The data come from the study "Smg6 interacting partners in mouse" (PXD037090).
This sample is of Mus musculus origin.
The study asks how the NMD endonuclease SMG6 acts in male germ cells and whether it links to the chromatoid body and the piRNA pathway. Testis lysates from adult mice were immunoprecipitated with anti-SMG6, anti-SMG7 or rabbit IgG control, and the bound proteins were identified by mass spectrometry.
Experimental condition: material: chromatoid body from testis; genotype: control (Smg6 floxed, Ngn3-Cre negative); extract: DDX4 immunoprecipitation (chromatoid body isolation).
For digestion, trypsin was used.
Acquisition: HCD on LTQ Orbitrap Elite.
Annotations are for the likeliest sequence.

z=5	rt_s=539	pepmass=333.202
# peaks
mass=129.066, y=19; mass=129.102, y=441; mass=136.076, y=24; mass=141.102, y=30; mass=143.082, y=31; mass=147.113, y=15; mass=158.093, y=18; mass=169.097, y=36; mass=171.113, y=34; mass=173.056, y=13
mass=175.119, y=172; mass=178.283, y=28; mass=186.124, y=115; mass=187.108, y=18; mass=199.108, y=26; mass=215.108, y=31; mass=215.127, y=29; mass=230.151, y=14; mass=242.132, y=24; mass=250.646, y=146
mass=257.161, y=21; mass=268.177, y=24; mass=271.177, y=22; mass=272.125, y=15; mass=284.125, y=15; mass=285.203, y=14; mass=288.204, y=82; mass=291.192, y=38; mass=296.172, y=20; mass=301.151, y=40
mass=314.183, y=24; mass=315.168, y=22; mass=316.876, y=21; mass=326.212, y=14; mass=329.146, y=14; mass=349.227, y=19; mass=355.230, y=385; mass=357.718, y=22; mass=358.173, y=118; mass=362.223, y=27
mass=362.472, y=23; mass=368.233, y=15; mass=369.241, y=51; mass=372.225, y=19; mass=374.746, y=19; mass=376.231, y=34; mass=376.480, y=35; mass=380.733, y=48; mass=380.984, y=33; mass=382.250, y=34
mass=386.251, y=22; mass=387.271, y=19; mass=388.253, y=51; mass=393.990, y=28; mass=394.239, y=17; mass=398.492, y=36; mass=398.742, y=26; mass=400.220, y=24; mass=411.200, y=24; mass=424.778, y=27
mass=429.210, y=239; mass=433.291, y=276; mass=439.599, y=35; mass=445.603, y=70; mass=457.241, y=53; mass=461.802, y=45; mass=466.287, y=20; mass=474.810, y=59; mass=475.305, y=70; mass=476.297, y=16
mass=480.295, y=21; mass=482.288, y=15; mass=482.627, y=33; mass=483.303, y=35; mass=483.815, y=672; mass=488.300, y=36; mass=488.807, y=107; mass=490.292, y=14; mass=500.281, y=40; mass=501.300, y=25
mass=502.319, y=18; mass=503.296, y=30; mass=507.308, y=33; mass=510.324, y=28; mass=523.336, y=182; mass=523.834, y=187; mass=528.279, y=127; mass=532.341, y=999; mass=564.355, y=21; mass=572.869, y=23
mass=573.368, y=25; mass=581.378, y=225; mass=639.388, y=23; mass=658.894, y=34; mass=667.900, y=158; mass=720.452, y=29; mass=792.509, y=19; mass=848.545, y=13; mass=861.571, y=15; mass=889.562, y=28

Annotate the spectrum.
175.119 y1, 288.204 y2, 387.271 y3, 581.378 y5, 291.192 y5^2, 369.241 y6^2, 433.291 y7^2, 483.815 y8^2, 532.341 y9^2, 355.230 y9^3, 388.253 y10^3, 639.388 y11^2, 667.900 y12^2, 445.603 y12^3, 488.300 y13^3, 507.308 y14^3, 143.082 b2, 158.093 y1-NH3, 271.177 y2-NH3, 564.355 y5-NH3, 720.452 y6-NH3, 848.545 y7-NH3, 424.778 y7-NH3^2, 474.810 y8-H2O^2, 475.305 y8-NH3^2, 523.336 y9-H2O^2, 523.834 y9-NH3^2, 572.869 y10-H2O^2, 573.368 y10-NH3^2, 658.894 y12-H2O^2, 129.066 internal AG, 171.113 internal PT-CO, 173.056 internal GD, 186.124 internal GK, 199.108 internal PT, 230.151 internal TK, 257.161 internal AGK, 272.125 internal GDV, 285.203 internal KR, 301.151 internal KGD, 314.183 internal AGKG, 358.173 internal GKGD, 386.251 internal TKR, 400.220 internal KGDV, 483.303 internal PTKR

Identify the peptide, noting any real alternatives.
AAGKGDVPTKRPPVLR - almost certain, 99%

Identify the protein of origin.
Large ribosomal subunit protein eL8 (Rpl7a, P12970), residues 122 to 137 (other genes whose proteins hold it: 1).

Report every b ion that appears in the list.
b2.